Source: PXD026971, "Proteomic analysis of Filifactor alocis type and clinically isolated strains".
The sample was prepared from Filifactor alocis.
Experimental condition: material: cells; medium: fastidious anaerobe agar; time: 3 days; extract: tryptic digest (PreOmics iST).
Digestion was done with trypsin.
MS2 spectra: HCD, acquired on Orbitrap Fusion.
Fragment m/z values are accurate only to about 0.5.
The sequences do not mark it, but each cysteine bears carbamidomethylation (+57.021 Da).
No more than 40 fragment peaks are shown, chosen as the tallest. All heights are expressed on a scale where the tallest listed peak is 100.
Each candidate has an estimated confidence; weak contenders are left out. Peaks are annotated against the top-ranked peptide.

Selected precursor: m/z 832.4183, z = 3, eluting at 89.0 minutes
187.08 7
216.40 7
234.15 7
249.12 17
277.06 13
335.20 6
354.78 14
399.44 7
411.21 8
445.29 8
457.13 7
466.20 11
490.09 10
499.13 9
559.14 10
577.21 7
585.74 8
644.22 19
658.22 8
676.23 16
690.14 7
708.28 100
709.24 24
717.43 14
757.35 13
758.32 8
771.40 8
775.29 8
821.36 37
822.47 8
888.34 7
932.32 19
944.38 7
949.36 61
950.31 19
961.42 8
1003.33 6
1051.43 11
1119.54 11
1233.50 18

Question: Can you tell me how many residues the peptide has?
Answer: 24 amino acid residues.

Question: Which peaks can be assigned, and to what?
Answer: 234.15 = y2+ +SK | 335.20 = y3+ +T | 708.28 = y6+ +PM[Oxidation]E | 354.78 = y6++ | 821.36 = y7+ +L | 411.21 = y7++ | 949.36 = y8+ +Q | 1119.54 = y10+ +GI | 1233.50 = y11+ +N | 277.06 = b2+ +FE | 490.09 = b5+ +GGV | 577.21 = b6+ +S | 676.23 = b7+ +V | 775.29 = b8+ +V | 888.34 = b9+ +L | 717.43 = b15++ | 690.14 = y6-H2O+ | 932.32 = y8-NH3+ | 559.14 = b6-H2O+ | 658.22 = b7-H2O+ | 757.35 = b8-H2O+ | 249.12 = a2+ | 709.24 = y6+ isotope | 758.32 = b8-H2O+ isotope | 822.47 = y7+ isotope | 950.31 = y8+ isotope

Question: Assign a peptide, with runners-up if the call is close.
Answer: FEGGVSVVLDASTNGIQLPM[Oxidation]ETSK 0.99

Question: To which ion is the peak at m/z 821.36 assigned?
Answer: Ion: y7+. m/z: 821.36. Corresponds to the last 7 residues (LPMETSK), charge 1+.

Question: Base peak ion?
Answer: m/z 708.28: y6+, the last 6 residues (PMETSK), charge 1+.

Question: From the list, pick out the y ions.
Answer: y2, y3, y6, y7, y8, y10 and y11.